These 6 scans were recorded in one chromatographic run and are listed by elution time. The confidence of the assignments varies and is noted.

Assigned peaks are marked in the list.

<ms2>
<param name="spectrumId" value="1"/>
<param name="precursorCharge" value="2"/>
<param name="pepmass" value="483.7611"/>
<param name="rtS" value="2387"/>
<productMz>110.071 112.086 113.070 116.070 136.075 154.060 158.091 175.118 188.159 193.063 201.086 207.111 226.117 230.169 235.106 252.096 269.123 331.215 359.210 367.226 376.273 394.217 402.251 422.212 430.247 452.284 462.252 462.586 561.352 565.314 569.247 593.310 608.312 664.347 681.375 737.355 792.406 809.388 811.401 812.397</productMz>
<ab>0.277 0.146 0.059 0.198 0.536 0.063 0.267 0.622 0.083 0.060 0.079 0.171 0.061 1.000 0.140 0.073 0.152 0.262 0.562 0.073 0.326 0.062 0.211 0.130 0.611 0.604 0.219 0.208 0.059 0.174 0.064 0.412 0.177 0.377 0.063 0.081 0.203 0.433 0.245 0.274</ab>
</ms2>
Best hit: unknown
Precursor neutral mass: 965.508 Da

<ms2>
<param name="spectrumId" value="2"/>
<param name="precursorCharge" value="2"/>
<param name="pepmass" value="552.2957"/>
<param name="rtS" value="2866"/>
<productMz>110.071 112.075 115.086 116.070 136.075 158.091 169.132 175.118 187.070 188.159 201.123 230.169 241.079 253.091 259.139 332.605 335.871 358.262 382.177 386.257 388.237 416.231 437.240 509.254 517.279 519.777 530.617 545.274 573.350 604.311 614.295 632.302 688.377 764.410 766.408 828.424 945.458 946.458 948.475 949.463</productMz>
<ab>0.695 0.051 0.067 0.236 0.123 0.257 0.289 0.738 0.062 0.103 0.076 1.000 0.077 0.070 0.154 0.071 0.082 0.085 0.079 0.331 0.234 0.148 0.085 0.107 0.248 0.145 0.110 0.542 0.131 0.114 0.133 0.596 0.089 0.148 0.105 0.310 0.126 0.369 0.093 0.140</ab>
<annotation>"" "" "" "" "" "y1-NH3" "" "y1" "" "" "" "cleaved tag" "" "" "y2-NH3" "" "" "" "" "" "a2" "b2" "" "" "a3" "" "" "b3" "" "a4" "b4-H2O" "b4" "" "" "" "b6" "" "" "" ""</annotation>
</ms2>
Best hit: [+229.1629]-GEESPVTR
Confidence in the match: 0.75
Could also be: none
Precursor neutral mass: 1102.577 Da

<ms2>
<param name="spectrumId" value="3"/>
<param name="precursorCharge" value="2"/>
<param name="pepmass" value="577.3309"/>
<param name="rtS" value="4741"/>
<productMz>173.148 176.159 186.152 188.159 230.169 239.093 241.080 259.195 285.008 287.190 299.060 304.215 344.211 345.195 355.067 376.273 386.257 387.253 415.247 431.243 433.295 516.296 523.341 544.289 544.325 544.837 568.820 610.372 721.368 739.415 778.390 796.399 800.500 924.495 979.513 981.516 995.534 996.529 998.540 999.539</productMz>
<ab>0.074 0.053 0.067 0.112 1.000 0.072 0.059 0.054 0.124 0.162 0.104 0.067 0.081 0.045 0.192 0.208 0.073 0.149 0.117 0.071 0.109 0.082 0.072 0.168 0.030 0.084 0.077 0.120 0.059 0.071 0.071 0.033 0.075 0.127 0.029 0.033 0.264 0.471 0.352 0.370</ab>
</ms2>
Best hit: no peptide assigned
Precursor neutral mass: 1152.647 Da

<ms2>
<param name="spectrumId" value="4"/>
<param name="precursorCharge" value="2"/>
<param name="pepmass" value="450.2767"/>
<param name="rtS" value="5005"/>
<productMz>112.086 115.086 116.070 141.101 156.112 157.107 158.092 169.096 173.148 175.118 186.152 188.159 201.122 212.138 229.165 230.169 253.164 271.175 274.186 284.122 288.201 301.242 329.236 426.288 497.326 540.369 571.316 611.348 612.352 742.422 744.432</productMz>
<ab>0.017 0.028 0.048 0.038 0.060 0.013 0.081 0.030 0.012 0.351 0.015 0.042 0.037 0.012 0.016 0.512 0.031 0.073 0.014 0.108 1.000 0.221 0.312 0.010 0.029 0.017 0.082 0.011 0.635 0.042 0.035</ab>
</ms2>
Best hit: unassigned
Precursor neutral mass: 898.539 Da

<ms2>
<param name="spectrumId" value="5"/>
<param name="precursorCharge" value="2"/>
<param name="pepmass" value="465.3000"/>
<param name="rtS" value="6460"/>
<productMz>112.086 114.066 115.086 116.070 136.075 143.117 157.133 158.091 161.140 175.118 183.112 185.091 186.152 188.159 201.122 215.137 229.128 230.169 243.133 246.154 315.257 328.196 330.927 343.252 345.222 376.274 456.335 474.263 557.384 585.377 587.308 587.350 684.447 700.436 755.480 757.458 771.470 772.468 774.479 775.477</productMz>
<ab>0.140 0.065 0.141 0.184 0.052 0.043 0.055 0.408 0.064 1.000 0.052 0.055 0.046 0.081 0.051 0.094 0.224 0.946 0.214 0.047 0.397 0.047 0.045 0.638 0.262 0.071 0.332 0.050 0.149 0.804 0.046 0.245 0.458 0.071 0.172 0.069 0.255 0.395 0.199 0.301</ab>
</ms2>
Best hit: no confident match
Precursor neutral mass: 928.585 Da

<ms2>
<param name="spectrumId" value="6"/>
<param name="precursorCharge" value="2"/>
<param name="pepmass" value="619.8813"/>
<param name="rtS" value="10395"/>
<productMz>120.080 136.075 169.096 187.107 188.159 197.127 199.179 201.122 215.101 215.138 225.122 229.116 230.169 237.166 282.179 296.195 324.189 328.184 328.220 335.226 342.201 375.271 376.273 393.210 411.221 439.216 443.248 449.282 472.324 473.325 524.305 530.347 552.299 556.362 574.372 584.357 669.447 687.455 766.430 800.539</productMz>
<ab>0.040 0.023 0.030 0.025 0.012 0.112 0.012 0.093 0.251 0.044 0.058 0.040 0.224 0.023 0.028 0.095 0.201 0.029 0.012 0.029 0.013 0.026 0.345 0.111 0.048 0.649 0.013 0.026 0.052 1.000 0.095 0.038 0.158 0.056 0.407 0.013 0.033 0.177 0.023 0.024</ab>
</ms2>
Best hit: no reliable match
Precursor neutral mass: 1237.748 Da

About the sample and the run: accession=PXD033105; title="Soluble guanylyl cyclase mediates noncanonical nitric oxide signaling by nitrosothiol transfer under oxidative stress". Species in the dataset: Mus musculus and Rattus norvegicus. Digestion enzyme: trypsin. Spectra from Q Exactive HF.